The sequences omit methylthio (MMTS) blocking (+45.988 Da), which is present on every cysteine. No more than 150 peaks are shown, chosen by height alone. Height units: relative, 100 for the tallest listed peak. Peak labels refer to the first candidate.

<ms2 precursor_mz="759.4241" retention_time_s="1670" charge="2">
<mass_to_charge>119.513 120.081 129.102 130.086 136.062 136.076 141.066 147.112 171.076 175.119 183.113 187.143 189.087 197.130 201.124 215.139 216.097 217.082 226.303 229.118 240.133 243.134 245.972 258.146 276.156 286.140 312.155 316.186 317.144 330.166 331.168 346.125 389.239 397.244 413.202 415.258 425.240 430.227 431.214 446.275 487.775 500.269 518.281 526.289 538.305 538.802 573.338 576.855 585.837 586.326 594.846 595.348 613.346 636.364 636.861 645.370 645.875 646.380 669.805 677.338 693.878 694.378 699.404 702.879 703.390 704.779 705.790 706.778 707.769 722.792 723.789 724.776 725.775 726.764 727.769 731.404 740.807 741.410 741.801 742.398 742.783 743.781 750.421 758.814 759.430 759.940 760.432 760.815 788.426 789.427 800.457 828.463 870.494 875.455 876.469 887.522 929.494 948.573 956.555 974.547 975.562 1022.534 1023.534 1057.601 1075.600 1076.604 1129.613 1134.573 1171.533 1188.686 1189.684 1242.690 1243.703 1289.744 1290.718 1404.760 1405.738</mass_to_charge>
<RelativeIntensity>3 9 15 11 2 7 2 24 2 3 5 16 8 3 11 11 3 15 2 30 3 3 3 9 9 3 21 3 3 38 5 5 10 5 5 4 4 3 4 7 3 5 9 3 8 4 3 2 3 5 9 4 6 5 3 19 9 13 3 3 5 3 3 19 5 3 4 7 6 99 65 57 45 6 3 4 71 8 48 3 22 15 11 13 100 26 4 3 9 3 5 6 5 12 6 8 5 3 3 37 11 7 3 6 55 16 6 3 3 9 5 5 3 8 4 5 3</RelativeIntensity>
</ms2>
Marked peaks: 129.102: y1-H2O, 130.086: y1-NH3, 147.112: y1, 171.076: int TS-H2O, 187.143: int TL-CO, 189.087: int TS, 197.130: int TL-H2O, 201.124: a2, 215.139: int TL, 216.097: int SQ, 217.082: int DT, 229.118: b2, 243.134: int EL, 258.146: y2-H2O, 276.156: y2, 312.155: b3-H2O, 316.186: int TLT, 317.144: int TSQ, 330.166: b3, 331.168: b3 13C, 389.239: y3, 425.240: b4-H2O, 430.227: int LTSQ, 431.214: int DTLT, 487.775: y8++, 500.269: y4-H2O, 518.281: y4, 526.289: b5-H2O, 538.305: y9++, 538.802: y9++ 13C, 585.837: y10-H2O++, 586.326: y10-NH3++, 594.846: y10++, 595.348: y10++ 13C, 613.346: b11-NH3++, 636.364: y11-H2O++, 636.861: y11-H2O++ 13C, 645.370: y11++, 645.875: y11++ 13C, 646.380: y11++ 13C2, 693.878: y12-H2O++, 694.378: y12-H2O++ 13C, 702.879: y12++, 750.421: p-H2O++, 759.430: p++, 870.494: y7-NH3, 887.522: y7, 956.555: y8-H2O, 974.547: y8, 1057.601: y9-H2O, 1075.600: y9, 1076.604: y9 13C, 1129.613: b10, 1188.686: y10, 1189.684: y10 13C, 1242.690: b11, 1243.703: b11 13C, 1289.744: y11, 1404.760: y12
Proposed peptide: IDTLTSQLKELEK (near certain)
Chemical formula: C66H116N16O24
Monoisotopic mass: 1516.8348 Da
Share of listed intensity explained: 50%
Cleavages seen: 10 of 12
Protein match: LINE-1 retrotransposable element ORF2 protein (O00370)
Neutral mass: 1516.834 Da
Order not fixed by the main ion series: Q7-K9

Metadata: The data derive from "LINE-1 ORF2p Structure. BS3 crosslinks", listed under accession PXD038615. The origin of the sample is Homo sapiens. Sample details: material: purified full-length ORF2p protein; treatment: BS3 cross-linker. Proteolysis was carried out with trypsin. Spectra were recorded on Orbitrap Exploris 480 using HCD fragmentation.